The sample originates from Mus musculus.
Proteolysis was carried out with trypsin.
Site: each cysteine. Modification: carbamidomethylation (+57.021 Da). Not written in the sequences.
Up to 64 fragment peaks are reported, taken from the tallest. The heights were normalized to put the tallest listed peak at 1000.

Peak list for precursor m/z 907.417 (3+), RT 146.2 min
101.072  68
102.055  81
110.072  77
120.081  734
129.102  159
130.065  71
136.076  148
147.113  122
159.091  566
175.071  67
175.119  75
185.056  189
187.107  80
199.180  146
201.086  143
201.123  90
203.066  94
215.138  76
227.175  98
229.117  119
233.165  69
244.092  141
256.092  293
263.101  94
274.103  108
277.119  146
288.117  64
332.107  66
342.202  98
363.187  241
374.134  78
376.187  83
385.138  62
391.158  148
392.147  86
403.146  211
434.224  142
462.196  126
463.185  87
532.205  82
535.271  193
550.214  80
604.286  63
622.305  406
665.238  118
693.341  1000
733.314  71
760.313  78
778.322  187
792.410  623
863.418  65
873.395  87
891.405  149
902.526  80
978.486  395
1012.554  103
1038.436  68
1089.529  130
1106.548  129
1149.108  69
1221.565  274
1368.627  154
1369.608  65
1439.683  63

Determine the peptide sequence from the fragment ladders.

The precursor at m/z 907.417, charge 3+, has a neutral mass of 2719.229 Da.

y ions read from the C-terminal end; the starting point is water plus a proton (19.018):
y1 147.113: +128.095 = K
y3 363.187: +216.074 = a gap (could be D + T, or E + S, in either order)
y4 434.224: +71.037 = A
y5 535.271: +101.047 = T
y6 622.305: +87.034 = S
y7 693.341: +71.036 = A
y8 792.410: +99.069 = V
y9 978.486: +186.076 = W
y10 1106.548: +128.062 = Q
y11 1221.565: +115.017 = D
y12 1368.627: +147.062 = F
y13 1439.683: +71.056 = A
Last y -> MH+ (whole peptide): 1280.55 = an open gap

Start at 1.007 (a proton) and follow the b series from the N-terminus:
b2 203.066: +202.059 = a gap (could be A + M, or D + S, in either order)
b3 274.103: +71.037 = A
b4 403.146: +129.043 = E
b5 550.214: +147.068 = F
b6 665.238: +115.024 = D
b7 778.322: +113.084 = L/I
b8 891.405: +113.083 = L/I

From b 891.405, y 1439.683 and the neutral mass: 390.16 = an open gap

Combined: {202.059}AEFDLL{390.16}AFDQWVASTA{216.074}K. These steps give only the mass of each gap. L is written for L/I.

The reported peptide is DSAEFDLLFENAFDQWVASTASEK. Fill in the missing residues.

202.059: DS, 202.059 by calculation
390.16: FEN, 390.154 by calculation
216.074: SE, 216.075 by calculation
Its calculated mass is 2719.229 Da, and the precursor gives 2719.229.

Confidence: 99%
Annotation: imm(Q) = 101.072, imm(E) = 102.055, imm(F) = 120.081, y1-H2O = 129.102, y1 = 147.113, imm(W) = 159.091, a2 = 175.071, b2-H2O = 185.056, internal LL-CO = 199.180, internal AE = 201.086, internal DL-CO = 201.123, b2 = 203.066, internal LL = 227.175, internal DL = 229.117, internal EN = 244.092, b3-H2O = 256.092, internal FD = 263.101, b3 = 274.103, internal EF = 277.119, internal SAE = 288.117, internal DLL = 342.202, y3 = 363.187, internal EFD-H2O = 374.134, internal FDL = 376.187, b4-H2O = 385.138, internal FEN = 391.158, internal EFD = 392.147, b4 = 403.146, y4 = 434.224, internal FENA = 462.196, internal AEFD = 463.185, b5-H2O = 532.205, y5 = 535.271, b5 = 550.214, y6-H2O = 604.286, y6 = 622.305, b6 = 665.238, y7 = 693.341, b7-H2O = 760.313, b7 = 778.322, y8 = 792.410, a8 = 863.418, b8-H2O = 873.395, b8 = 891.405, y9 = 978.486, y10-NH3 = 1089.529, y10 = 1106.548, y11 = 1221.565, y12 = 1368.627, y13 = 1439.683